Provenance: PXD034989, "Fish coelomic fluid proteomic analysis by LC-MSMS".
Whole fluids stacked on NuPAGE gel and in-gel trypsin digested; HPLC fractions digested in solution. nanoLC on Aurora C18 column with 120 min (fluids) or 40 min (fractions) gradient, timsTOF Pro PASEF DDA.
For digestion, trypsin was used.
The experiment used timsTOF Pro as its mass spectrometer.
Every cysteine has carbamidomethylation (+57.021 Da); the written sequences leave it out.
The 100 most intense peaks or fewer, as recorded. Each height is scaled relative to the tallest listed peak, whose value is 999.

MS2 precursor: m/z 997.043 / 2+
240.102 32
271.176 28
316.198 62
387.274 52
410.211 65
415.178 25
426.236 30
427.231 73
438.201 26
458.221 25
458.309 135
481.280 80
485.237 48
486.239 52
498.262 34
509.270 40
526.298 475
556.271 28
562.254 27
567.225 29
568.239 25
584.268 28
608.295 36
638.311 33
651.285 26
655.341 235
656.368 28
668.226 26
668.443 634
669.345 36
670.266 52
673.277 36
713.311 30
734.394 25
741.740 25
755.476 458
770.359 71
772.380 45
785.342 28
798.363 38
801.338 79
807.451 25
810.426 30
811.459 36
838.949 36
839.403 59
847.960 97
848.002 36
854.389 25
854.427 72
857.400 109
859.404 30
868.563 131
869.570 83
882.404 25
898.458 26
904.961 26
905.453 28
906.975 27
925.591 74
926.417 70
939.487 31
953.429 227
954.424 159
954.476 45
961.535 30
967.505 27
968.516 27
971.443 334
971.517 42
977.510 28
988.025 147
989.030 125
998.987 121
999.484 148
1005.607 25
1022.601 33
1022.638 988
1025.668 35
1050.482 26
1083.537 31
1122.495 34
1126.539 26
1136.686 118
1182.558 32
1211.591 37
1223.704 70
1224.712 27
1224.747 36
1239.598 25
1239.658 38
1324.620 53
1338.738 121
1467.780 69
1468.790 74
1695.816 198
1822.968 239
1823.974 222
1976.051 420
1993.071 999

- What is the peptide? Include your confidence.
  AVQQVEDSNPGLSPLALVR (confidence 0.99)

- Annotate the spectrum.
  1993.071: precursor
1022.638: y10
668.443: y6
526.298: b5
755.476: y7
971.443: b9
1822.968: y17
655.341: b6
953.429: b9-H2O
1823.974: y17 13C
954.424: b9-H2O 13C
988.025: precursor-H2O++
458.309: y4
868.563: y8
1338.738: y13
1136.686: y11
857.400: b8
847.960: y16++
869.570: y8 13C
925.591: y9
1468.790: y14 13C
427.231: b4
1223.704: y12
1467.780: y14
387.274: y3
485.237: int QQVE
509.270: b5-NH3
838.949: y16-H2O++
638.311: b6-NH3
271.176: a3
1224.712: y12 13C
1050.482: b10-H2O
734.394: y14++
1005.607: y10-NH3

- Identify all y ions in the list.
  y3, y4, y6, y7, y8, y9, y10, y11, y12, y13, y14, y16 and y17.

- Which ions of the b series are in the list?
  b4, b5, b6, b8 and b9.

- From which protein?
  Peptidoglycan recognition protein 2 (LOC116042871, A0A8D0DH17, Sander lucioperca), residues 37 to 55.